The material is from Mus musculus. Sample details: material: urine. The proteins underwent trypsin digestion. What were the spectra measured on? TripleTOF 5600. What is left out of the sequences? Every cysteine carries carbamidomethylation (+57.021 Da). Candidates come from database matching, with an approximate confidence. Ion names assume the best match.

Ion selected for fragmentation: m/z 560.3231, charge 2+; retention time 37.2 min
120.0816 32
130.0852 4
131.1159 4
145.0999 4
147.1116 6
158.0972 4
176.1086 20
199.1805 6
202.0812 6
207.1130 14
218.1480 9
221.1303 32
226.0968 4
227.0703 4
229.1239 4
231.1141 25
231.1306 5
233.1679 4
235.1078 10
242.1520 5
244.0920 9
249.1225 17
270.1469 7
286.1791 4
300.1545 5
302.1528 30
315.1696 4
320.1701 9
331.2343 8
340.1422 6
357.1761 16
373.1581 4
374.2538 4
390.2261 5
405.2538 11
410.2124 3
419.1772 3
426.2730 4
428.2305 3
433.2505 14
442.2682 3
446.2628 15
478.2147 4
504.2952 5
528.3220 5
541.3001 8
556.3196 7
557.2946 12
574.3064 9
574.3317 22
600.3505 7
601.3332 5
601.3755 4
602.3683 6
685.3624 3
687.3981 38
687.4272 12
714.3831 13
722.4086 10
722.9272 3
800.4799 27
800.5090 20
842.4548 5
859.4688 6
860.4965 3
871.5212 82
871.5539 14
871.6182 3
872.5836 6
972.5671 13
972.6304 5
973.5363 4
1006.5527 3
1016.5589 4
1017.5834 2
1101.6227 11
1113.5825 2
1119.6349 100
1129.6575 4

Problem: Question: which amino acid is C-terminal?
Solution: The residue is lysine (K).

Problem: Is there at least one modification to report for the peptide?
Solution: No modifications to list.

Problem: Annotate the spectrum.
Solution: 147.11 = y1 +K; 218.15 = y2 +A; 331.23 = y3 +L; 446.26 = y4 +D; 687.40 = y6 +IQ; 800.48 = y7 +L; 871.52 = y8 +A; 972.57 = y9 +T; 249.12 = b2 +FT; 433.25 = b4 +AL; 973.54 = b9; 130.09 = y1-NH3; 556.32 = y5-H2O; 557.29 = y5-NH3; 231.11 = b2-H2O; 302.15 = b3-H2O; 528.32 = b5-H2O; 221.13 = a2; 1119.63 = precursor; 244.09 = internal-QD; 300.15 = internal-DLA; 357.18 = internal-IQD; 120.08 = imm. F

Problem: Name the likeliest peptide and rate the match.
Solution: FTALIQDLAK
Estimated confidence: 0.99
Other possibilities: none